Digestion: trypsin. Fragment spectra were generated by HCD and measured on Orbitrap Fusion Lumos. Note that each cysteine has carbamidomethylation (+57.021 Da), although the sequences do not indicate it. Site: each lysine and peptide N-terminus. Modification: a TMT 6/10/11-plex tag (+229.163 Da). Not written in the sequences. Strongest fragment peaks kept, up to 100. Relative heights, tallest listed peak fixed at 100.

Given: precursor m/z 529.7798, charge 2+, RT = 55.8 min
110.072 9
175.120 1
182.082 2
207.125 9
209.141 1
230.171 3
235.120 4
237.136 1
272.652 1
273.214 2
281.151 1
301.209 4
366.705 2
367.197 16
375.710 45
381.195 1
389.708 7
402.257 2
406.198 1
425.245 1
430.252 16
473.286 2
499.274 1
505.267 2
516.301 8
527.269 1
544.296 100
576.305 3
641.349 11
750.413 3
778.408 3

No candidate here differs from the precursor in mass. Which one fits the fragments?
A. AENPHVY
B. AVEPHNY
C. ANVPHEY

Candidate A. Number of matched b and y ions: 8 for A, 2 for B and 2 for C.

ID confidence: 99%
Annotation:
  110.072 immonium H
  182.082 y1
  207.125 internal-PH-CO
  209.141 internal-HV-CO
  230.171 whole tag
  235.120 internal-PH
  237.136 internal-HV
  273.214 a1
  281.151 y2
  301.209 b1
  381.195 b5-NH3 2+
  389.708 b5 2+
  402.257 a2
  430.252 b2
  516.301 a3
  527.269 b3-NH3
  544.296 b3
  641.349 b4
  750.413 a5
  778.408 b5